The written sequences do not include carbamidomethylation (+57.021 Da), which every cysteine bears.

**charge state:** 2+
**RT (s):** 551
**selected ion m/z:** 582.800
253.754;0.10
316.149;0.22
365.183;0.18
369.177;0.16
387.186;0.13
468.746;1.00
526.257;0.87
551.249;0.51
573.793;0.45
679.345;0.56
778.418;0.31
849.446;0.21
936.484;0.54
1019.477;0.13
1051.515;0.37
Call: IDSAVKGEMSK
Probability: 0.99
Other contenders: none close
Molecular formula: C48H85N13O18S; Cleavages seen: 7 of 10; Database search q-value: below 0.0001
Assigned peaks: 365.183 y3 +MSK; 551.249 y5 +GE; 679.345 y6 +K; 778.418 y7 +V; 849.446 y8 +A; 936.484 y9 +S; 468.746 y9++; 1051.515 y10 +D; 526.257 y10++; 316.149 b3 +IDS; 387.186 b4 +A; 369.177 b4-H2O; 573.793 precursor-H2O++

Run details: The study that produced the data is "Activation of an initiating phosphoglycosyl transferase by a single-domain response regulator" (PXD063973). Source organism: Myxococcus xanthus DK 1622. Recorded for this sample: strain: DK1622 background; material: cells. Digested with trypsin. Spectra were acquired by HCD fragmentation; the instrument was Orbitrap Exploris 480.